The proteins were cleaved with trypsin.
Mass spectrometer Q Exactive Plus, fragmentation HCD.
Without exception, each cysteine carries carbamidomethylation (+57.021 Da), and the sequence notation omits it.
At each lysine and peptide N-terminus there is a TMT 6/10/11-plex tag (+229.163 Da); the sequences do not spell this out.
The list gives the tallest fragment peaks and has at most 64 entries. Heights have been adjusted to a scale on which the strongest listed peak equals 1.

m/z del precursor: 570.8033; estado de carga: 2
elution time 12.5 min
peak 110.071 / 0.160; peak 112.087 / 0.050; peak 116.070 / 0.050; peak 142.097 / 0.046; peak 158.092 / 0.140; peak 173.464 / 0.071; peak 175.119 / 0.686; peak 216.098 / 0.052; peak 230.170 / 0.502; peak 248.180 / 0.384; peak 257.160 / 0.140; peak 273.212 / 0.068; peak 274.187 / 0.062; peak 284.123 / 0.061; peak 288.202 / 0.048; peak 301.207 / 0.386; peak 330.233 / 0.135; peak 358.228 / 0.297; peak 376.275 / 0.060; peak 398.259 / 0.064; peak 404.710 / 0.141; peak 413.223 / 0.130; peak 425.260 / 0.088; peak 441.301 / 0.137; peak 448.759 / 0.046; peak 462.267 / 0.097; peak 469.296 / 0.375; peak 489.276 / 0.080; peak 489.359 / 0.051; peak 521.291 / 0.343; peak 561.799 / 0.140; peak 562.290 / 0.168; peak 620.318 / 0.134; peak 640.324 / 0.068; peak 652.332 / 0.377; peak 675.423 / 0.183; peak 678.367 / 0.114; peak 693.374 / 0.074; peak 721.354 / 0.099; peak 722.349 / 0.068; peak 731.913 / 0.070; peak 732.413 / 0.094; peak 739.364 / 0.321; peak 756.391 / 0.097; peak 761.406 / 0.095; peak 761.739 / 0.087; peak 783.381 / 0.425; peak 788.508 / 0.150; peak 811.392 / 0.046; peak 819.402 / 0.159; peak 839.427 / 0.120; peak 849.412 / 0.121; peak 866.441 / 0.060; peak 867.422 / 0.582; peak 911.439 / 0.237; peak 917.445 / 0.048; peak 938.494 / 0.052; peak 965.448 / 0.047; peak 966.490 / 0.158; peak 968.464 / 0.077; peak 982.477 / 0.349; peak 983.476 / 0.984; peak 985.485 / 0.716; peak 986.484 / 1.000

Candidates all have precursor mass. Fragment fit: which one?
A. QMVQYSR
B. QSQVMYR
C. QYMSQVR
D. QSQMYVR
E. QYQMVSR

Option C.

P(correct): 0.99
Peak annotations:
| m/z | ion |
|---|---|
| 175.12 | y1 |
| 274.19 | y2 |
| 489.28 | y4 |
| 620.32 | y5 |
| 783.38 | y6 |
| 358.23 | b1 |
| 521.29 | b2 |
| 652.33 | b3 |
| 739.36 | b4 |
| 867.42 | b5 |
| 966.49 | b6 |
| 158.09 | y1-NH3 |
| 257.16 | y2-NH3 |
| 721.35 | b4-H2O |
| 849.41 | b5-H2O |
| 330.23 | a1 |
| 839.43 | a5 |
| 938.49 | a6 |
| 561.80 | precursor-H2O^2 |
| 562.29 | precursor-NH3^2 |
| 112.09 | R-NH3 immonium |
| 230.17 | cleaved tag |